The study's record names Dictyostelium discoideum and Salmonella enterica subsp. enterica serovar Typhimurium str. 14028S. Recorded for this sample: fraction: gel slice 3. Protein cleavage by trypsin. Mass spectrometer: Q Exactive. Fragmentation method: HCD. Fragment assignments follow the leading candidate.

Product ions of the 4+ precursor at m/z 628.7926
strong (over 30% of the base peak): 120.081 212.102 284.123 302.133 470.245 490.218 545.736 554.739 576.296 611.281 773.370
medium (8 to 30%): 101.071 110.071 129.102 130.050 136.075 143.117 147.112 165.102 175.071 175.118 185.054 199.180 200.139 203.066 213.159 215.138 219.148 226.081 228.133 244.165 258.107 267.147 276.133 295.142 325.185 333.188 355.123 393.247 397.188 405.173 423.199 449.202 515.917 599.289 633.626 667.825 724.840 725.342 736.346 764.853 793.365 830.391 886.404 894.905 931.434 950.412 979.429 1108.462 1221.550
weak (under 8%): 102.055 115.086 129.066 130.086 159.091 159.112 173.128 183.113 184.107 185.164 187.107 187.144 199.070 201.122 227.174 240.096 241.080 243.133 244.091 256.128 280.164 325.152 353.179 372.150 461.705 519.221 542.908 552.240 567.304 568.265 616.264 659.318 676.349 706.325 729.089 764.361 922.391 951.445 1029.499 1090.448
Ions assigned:
| m/z | ion |
|---|---|
| 101.071 | immonium Q |
| 102.055 | immonium E |
| 110.071 | immonium H |
| 120.081 | immonium F |
| 159.112 | int(SV-CO) |
| 175.071 | a2 |
| 175.118 | y1 |
| 184.107 | int(NP-CO) |
| 185.054 | b2-H2O |
| 187.107 | int(SV) |
| 199.180 | int(LI-CO) |
| 200.139 | int(NL-CO) |
| 203.066 | b2 |
| 212.102 | int(NP) |
| 215.138 | int(IE-CO) |
| 226.081 | int(EN-H2O) |
| 227.174 | int(LI) |
| 228.133 | int(NL) |
| 240.096 | int(QE-H2O) |
| 243.133 | int(IE) |
| 244.091 | int(EN) |
| 258.107 | int(QE) |
| 267.147 | int(FF-CO) |
| 276.133 | int(FQ) |
| 284.123 | b3-H2O |
| 295.142 | int(FF) |
| 302.133 | b3 |
| 325.185 | int(PNL) |
| 333.188 | y3 |
| 372.150 | int(QEN) |
| 397.188 | y7(2+) |
| 405.173 | int(FQE) |
| 423.199 | int(FFQ) |
| 449.202 | b4 |
| 461.705 | y8(2+) |
| 470.245 | y4 |
| 490.218 | y9(2+) |
| 515.917 | y14(3+) |
| 519.221 | int(FQEN) |
| 545.736 | y10-H2O(2+) |
| 552.240 | int(FFQE) |
| 554.739 | y10(2+) |
| 599.289 | y5 |
| 611.281 | y11(2+) |
| 667.825 | y12(2+) |
| 706.325 | b6-H2O |
| 724.840 | y13(2+) |
| 725.342 | y13(2+) iso1 |
| 736.346 | y6 |
| 764.361 | y14-H2O(2+) |
| 764.853 | y14-NH3(2+) |
| 773.370 | y14(2+) |
| 793.365 | y7 |
| 830.391 | y15(2+) |
| 886.404 | y16-NH3(2+) |
| 894.905 | y16(2+) |
| 979.429 | y9 |
| 1090.448 | y10-H2O |
| 1108.462 | y10 |
| 1221.550 | y11 |
Rank 1: DSVFFQENPNLIEGEGHEHSAR
Certainty: 0.99
Elemental formula: C108H158N32O38
Calculated monoisotopic mass: 2511.1415 Da
Error: -0.1 ppm
Explained intensity: 79%
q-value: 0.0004
Protein match: Vacuolar proton translocating ATPase 100 kDa subunit (vatM, Q54E04)
Precursor neutral mass: 2511.141 Da